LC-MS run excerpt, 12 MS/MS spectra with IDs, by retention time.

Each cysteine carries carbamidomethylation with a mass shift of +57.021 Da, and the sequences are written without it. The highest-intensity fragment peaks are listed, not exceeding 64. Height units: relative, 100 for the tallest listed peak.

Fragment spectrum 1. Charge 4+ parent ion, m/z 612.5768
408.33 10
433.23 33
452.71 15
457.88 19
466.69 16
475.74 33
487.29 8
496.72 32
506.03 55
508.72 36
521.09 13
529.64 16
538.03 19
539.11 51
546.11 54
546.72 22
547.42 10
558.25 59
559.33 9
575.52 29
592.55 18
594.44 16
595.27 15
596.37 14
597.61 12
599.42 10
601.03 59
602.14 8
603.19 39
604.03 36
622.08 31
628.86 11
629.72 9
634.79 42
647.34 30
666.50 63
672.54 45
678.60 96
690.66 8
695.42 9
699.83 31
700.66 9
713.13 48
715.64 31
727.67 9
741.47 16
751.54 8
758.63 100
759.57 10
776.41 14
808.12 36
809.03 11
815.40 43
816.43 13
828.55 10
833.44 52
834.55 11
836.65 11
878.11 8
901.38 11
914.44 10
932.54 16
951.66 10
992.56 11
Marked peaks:
433.23	y3 +EER
546.11	y4 +L
647.34	y5 +T
776.41	y6 +E
833.44	y7 +G
932.54	y8 +V
622.08	b12++
678.60	b13++ +I
808.12	b15++ +CV
539.11	b15+++
836.65	b16++ +G
558.25	b16+++
951.66	b18++ +ET
634.79	b18+++
672.54	b19+++ +L
715.64	b20+++ +E
914.44	y8-H2O
758.63	b14++ or b21+++
834.55	y7 isotope
Interpretation: AHAAFKHGIVPIICVGETLEER
Match confidence: 90%
Calculated monoisotopic mass: 2446.2791 Da; Cleavages seen: 9 of 21; Order not fixed by the main ion series: A1-I12, E21-R22

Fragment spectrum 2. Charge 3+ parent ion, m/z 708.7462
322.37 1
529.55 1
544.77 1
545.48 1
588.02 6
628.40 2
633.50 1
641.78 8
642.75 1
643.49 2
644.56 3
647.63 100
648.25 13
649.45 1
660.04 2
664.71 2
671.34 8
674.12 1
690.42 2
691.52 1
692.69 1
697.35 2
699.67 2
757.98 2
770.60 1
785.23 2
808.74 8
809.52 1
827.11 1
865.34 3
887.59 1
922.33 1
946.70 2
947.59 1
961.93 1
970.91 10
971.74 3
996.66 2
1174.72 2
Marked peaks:
946.70	y9
588.02	y11++ +PM
644.56	y12++ +I
757.98	y14++ +VK
808.74	y15++ +T
865.34	y16++ +I
970.91	y18++ +PN
647.63	y18+++
671.34	y19+++ +A
699.67	y13-H2O++
947.59	y9 isotope
Interpretation: IAPNITVKIPMTSDGLKAVR
Match confidence: 90%
Calculated monoisotopic mass: 2123.2136 Da; Cleavages seen: 8 of 19; Order not fixed by the main ion series: P3-N4, V7-K8, P10-M11, T12-R20

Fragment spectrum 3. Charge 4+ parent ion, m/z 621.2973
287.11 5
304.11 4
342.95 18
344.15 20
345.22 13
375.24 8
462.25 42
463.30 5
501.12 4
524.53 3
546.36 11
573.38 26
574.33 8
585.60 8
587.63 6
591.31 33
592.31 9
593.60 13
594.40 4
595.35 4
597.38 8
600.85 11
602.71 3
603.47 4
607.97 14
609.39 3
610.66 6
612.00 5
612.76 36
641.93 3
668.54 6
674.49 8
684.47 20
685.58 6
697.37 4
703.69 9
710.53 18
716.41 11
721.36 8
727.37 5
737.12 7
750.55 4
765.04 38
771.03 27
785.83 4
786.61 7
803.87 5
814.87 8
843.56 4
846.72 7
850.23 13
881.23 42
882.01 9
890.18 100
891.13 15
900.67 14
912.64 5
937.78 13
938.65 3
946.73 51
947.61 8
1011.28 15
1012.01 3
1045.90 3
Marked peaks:
304.11	y2 +ER
375.24	y3 +A
462.25	y4 +S
591.31	y5 +E
771.03	y21+++
890.18	b17++
946.73	b18++ +L
1011.28	b19++ +E
674.49	b19+++
703.69	b20+++ +S
573.38	y5-H2O
463.30	y4 isotope
592.31	y5 isotope
Interpretation: GDYGMFVGKNIIHGSDSLESAER
Match confidence: 99%
Calculated monoisotopic mass: 2481.1594 Da; Cleavages seen: 6 of 22; Order not fixed by the main ion series: G1-D2, Y3-S17, E22-R23

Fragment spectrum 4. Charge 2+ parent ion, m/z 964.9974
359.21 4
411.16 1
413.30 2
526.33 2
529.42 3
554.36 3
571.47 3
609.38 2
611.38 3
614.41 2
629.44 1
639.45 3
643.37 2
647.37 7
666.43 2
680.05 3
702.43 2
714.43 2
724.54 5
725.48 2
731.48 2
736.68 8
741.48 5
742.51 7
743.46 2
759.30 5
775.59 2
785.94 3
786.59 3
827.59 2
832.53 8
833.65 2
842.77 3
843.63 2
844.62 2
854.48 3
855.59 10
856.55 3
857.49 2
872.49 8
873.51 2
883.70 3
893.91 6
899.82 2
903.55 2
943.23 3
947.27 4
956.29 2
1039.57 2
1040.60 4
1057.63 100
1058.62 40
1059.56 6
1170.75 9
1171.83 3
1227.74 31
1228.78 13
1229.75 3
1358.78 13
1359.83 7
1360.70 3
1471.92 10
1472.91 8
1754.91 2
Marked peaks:
647.37	y6
775.59	y7 +K
832.53	y8 +G
1057.63	y11 +PGA
529.42	y11++
1170.75	y12 +L
1227.74	y13 +G
1358.78	y14 +M
680.05	y14++
1471.92	y15 +L
736.68	y15++
785.94	y16++ +V
842.77	y17++ +L
899.82	y18++ +N
359.21	b3 +MNL
571.47	b5 +VL
702.43	b6 +M
872.49	b8 +GL
1754.91	b18
1039.57	y11-H2O
1040.60	y11-NH3
554.36	b5-NH3
741.48	b7-H2O
742.51	b7-NH3
854.48	b8-H2O
855.59	b8-NH3
731.48	a7
844.62	a8
743.46	b7-NH3 isotope
833.65	y8 isotope
856.55	b8-NH3 isotope
873.51	b8 isotope
1058.62	y11 isotope
1171.83	y12 isotope
1228.78	y13 isotope
1359.83	y14 isotope
1472.91	y15 isotope
Interpretation: MNLVLMGLPGAGKGTQGER
Match confidence: 99%
Calculated monoisotopic mass: 1927.9972 Da; Cleavages seen: 12 of 18; Order not fixed by the main ion series: P9-A11, G14-E18

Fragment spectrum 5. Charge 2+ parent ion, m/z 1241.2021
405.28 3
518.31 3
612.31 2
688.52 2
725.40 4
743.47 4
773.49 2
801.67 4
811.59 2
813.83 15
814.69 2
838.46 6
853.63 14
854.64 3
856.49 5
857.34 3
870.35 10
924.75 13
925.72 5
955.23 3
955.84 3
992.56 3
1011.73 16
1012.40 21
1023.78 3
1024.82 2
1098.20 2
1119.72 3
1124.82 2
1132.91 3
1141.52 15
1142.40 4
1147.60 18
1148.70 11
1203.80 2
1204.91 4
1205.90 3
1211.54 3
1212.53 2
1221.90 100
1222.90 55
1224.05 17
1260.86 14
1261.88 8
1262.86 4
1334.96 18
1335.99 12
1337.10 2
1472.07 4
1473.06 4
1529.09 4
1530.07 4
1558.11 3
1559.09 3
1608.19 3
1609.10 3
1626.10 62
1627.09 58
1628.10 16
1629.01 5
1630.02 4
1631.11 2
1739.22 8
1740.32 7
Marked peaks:
853.63	y8
924.75	y9 +A
1023.78	y10 +V
1124.82	y11 +T
1221.90	y12 +P
1334.96	y13 +I
1472.07	y14 +H
1529.09	y15 +G
1626.10	y16 +P
813.83	y16++
1739.22	y17 +L
870.35	y17++
955.23	y19++ +GI
1011.73	y20++ +L
1141.52	y23++ +SGD
743.47	b8
856.49	b9 +L
1147.60	b12 +PGH
1260.86	b13 +I
1629.01	b17
1203.80	y12-H2O
1204.91	y12-NH3
1608.19	y16-H2O
612.31	b7-H2O
725.40	b8-H2O
838.46	b9-H2O
992.56	b11-H2O
1119.72	a12
854.64	y8 isotope
857.34	b9 isotope
1024.82	y10 isotope
1148.70	b12 isotope
1222.90	y12 isotope
1261.88	b13 isotope
1335.99	y13 isotope
1473.06	y14 isotope
1530.07	y15 isotope
1627.09	y16 isotope
1630.02	b17 isotope
1740.32	y17 isotope
Interpretation: AESGDLGILPGHIPTVAPLKIGAVR
Match confidence: 99%
Calculated monoisotopic mass: 2480.4115 Da; Cleavages seen: 13 of 24; Order not fixed by the main ion series: A1-E2, S3-D5, G7-I8, P18-R25

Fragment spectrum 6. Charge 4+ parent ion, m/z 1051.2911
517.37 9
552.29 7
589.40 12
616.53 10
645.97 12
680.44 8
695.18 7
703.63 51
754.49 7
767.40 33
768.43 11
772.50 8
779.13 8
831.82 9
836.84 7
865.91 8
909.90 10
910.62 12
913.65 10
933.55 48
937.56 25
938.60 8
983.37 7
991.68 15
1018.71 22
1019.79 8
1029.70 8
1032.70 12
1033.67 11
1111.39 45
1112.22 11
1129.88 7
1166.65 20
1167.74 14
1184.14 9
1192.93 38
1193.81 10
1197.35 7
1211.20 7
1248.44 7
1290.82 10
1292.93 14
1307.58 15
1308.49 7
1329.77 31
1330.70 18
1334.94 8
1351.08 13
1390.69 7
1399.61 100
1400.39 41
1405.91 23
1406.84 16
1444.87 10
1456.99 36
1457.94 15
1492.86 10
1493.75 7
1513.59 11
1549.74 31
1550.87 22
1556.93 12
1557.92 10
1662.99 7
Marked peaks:
616.53	y6
1556.93	y14
779.13	y14++
1111.39	y20++
1192.93	y21++ +Y
1307.58	y23++ +TQ
1351.08	y24++ +S
1399.61	y25++ +P
933.55	y25+++
1456.99	y26++ +D
1513.59	y27++ +I
1292.93	y36+++
589.40	b12++
1290.82	b13 +I
645.97	b13++
1405.91	b14 +D
703.63	b14++
909.90	b18++
991.68	b19++ +Y
1406.84	b14 isotope
1557.92	y14 isotope
Interpretation: NVLGLKGAHSAEIDPSTQYPIIDLLPEQKDVEDLGGTLR
Match confidence: 90%
Calculated monoisotopic mass: 4201.1907 Da; Cleavages seen: 10 of 38; Order not fixed by the main ion series: N1-L3, G4-E12, T17-Q18, P20-L25, P26-D33, L34-R39

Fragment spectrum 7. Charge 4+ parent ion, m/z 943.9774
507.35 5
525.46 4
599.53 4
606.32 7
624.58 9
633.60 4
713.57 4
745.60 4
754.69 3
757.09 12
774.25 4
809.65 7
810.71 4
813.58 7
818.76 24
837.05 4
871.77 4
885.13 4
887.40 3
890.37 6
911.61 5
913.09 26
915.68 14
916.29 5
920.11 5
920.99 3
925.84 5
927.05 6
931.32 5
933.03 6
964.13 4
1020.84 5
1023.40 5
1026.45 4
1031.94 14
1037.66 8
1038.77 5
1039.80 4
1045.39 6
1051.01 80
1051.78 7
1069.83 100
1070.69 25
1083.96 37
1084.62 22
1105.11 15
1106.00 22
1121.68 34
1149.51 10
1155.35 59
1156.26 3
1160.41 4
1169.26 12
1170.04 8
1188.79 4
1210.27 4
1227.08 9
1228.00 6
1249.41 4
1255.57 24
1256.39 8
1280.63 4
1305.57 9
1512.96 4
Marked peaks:
1069.83	y19++
1105.11	y20++ +A
1169.26	y21++ +Q
1227.08	y22++ +D
1255.57	y23++ +G
913.09	y25+++ +KV
1083.96	y30+++
1121.68	y31+++ +L
525.46	b6
624.58	b7 +V
809.65	b9 +GQ
1037.66	b11 +EV
818.76	b17++
915.68	b19-H2O++
1051.01	y29+++ or y9
810.71	b9 isotope
1038.77	b11 isotope
Interpretation: GGPVTLVGQEVKVGDQAPDFTVLTNSLEEKSLADMK
Match confidence: 90%
Calculated monoisotopic mass: 3771.9241 Da; Cleavages seen: 10 of 35; Order not fixed by the main ion series: G1-T5, G8-Q9, E10-V11, K12-V13, P18-K36

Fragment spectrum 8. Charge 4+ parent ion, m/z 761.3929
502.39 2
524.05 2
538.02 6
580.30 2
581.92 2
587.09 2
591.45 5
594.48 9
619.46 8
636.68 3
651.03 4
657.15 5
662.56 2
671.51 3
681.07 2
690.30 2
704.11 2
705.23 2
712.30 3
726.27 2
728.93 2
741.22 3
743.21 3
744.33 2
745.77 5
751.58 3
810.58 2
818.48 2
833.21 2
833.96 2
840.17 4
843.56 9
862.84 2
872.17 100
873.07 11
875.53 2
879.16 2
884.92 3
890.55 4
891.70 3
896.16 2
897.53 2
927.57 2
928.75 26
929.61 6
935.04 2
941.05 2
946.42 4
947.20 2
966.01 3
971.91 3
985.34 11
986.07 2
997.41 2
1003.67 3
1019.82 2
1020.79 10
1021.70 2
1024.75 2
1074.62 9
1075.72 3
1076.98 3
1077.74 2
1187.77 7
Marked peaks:
751.58	y6
843.56	y14++
872.17	y15++ +G
928.75	y16++ +L
619.46	y16+++
985.34	y17++ +I
1020.79	y18++ +A
662.56	b5
890.55	b7 +DI
1003.67	b8 +I
1074.62	b9 +A
1187.77	b10 +I
594.48	b10++
1024.75	b18++
1075.72	b9 isotope
Interpretation: YKELQDIIAILGM[+15.9949]DELGEEDKLVVHR
Match confidence: 90%
Calculated monoisotopic mass: 3041.5743 Da; Cleavages seen: 9 of 25; Order not fixed by the main ion series: Y1-Q5, D6-I7, M13-E18, E19-D20, K21-R26

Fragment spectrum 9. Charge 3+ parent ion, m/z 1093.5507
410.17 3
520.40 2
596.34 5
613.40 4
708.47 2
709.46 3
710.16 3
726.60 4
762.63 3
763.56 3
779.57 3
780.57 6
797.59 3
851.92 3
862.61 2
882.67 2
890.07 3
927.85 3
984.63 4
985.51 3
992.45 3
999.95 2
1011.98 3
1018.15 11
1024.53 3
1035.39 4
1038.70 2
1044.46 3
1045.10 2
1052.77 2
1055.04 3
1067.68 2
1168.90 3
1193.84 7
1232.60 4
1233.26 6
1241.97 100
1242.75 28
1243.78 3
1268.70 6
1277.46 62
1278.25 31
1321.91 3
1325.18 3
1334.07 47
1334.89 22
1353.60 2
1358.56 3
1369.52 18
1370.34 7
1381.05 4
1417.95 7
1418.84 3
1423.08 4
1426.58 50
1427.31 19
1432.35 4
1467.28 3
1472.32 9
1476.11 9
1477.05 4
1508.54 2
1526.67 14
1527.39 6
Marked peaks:
520.40	y4
862.61	y7 +VQD
1241.97	y22++
1277.46	y23++ +A
1334.07	y24++ +I
1369.52	y25++ +A
1426.58	y26++ +N
1476.11	y27++ +V
1526.67	y28++ +T
1018.15	y28+++
613.40	b6
726.60	b7 +I
797.59	b8 +A
410.17	b4-H2O
596.34	b6-NH3
708.47	b7-H2O
Interpretation: NITVNAIAPGFISTDMTDKLAKDVQDEMLK
Match confidence: 90%
Calculated monoisotopic mass: 3277.6574 Da; Cleavages seen: 9 of 29; Order not fixed by the main ion series: N1-I2, P9-D23, V24-D26, E27-K30

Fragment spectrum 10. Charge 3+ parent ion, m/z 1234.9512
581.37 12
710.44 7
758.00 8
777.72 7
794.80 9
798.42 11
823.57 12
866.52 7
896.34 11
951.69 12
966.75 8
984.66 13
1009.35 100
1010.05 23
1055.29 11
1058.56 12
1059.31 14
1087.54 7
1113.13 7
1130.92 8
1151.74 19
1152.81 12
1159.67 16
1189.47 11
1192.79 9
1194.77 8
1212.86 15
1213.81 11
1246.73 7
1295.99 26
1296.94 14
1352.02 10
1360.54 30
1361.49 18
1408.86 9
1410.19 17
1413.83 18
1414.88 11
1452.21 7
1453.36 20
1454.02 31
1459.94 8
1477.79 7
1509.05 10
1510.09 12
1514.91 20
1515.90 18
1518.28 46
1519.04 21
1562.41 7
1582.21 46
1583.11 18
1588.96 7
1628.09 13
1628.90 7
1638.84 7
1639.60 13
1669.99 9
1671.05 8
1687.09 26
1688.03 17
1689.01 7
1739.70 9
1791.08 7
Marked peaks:
581.37	y5
710.44	y6 +E
823.57	y7 +L
951.69	y8 +K
1151.74	y10 +AE
1413.83	y12 +FD
1514.91	y13 +T
758.00	y13++
1628.09	y14 +L
1791.08	y15 +Y
896.34	y15++
1009.35	y17++ +PE
1058.56	y18++ +V
1189.47	y20++ +NF
1295.99	y22++ +VN
1360.54	y23++ +E
1410.19	y24++ +V
1453.36	y25++ +S
1582.21	y27++ +KE
1159.67	y30+++ +SII
984.66	b9
1212.86	b11 +EV
794.80	b14++ +NNF
1687.09	b15 +V
1509.05	y26-H2O++
966.75	b9-H2O
1194.77	b11-H2O
1669.99	b15-NH3
1152.81	y10 isotope
1213.81	b11 isotope
1414.88	y12 isotope
1515.90	y13 isotope
1628.90	y14 isotope
1671.05	b15-NH3 isotope
1688.03	b15 isotope
Interpretation: NLSIIKESVEVNNFVPEYLTFDAEKLEGTFTR
Match confidence: 99%
Calculated monoisotopic mass: 3701.8829 Da; Cleavages seen: 19 of 31; Order not fixed by the main ion series: N1-L2, S3-I5, K6-E7, N13-F14, P16-E17, F21-D22, A23-E24, G28-R32

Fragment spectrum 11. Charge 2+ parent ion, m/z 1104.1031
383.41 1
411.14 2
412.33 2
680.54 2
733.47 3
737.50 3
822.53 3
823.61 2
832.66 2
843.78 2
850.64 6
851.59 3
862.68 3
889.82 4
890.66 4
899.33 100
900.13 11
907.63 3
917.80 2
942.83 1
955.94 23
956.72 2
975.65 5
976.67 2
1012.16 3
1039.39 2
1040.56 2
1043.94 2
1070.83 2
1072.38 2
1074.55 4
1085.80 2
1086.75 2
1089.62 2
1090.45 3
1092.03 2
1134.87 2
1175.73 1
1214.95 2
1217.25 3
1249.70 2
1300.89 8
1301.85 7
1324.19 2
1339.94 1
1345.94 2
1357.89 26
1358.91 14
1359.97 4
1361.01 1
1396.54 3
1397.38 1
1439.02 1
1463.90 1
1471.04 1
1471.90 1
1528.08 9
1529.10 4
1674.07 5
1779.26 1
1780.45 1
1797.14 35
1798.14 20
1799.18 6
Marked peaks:
733.47	y7
862.68	y8 +E
975.65	y9 +L
1074.55	y10 +V
1300.89	y12 +PE
1357.89	y13 +G
1528.08	y15 +GI
1797.14	y18 +PGD
899.33	y18++
955.94	y19++ +L
1012.16	y20++ +L
737.50	b8
850.64	b9 +I
907.63	b10 +G
1345.94	b14
832.66	b9-H2O
889.82	b10-H2O
1214.95	b13-H2O
822.53	a9
851.59	b9 isotope
976.67	y9 isotope
1301.85	y12 isotope
1358.91	y13 isotope
1529.10	y15 isotope
1798.14	y18 isotope
Interpretation: IALLPGDGIGPEVLESATDVLK
Match confidence: 99%
Calculated monoisotopic mass: 2206.2097 Da; Cleavages seen: 11 of 21; Order not fixed by the main ion series: I1-A2, P5-D7, P11-E12, S16-K22

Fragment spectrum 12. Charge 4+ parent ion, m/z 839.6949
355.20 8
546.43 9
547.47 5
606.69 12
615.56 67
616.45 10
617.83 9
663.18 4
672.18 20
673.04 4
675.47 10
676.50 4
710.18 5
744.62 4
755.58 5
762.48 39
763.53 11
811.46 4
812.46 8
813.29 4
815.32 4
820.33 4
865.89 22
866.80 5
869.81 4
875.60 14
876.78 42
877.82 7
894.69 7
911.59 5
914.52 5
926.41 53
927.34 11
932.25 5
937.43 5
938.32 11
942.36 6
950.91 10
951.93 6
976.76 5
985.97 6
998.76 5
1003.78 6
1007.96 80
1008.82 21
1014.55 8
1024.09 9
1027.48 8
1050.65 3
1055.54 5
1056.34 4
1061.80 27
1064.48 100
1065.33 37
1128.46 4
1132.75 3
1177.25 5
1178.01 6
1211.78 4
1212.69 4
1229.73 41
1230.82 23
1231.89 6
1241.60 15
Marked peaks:
546.43	y4
675.47	y5 +E
762.48	y6 +S
875.60	y7 +L
1132.75	y9 +EQ
1229.73	y10 +P
615.56	y10++
911.59	b8
812.46	b14++
876.78	b15++ +E
926.41	b16++ +V
617.83	b16+++
1007.96	b17++ +Y
1064.48	b18++ +L
1177.25	b20++ +PE
1241.60	b21++ +Q
865.89	b22+++ +L
1211.78	y10-H2O
672.18	y11++ or b17+++
676.50	y5 isotope
763.53	y6 isotope
1230.82	y10 isotope
Interpretation: LDLVDKVQKELDILEVYLPEQLSEEELR
Match confidence: 90%
Calculated monoisotopic mass: 3354.7810 Da; Cleavages seen: 12 of 27; Order not fixed by the main ion series: L1-Q8, K9-L14, E25-R28

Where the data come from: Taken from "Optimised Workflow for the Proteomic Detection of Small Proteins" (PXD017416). This one is from Bacillus subtilis subsp. subtilis str. 168. The sample: strain: 168 trp+; material: cells (intracellular proteins); extract: Arg-C digest; method: LTQ Orbitrap Elite, CID. Dissociation method: CID. Fragment masses are of low resolution, good to about 0.5 m/z.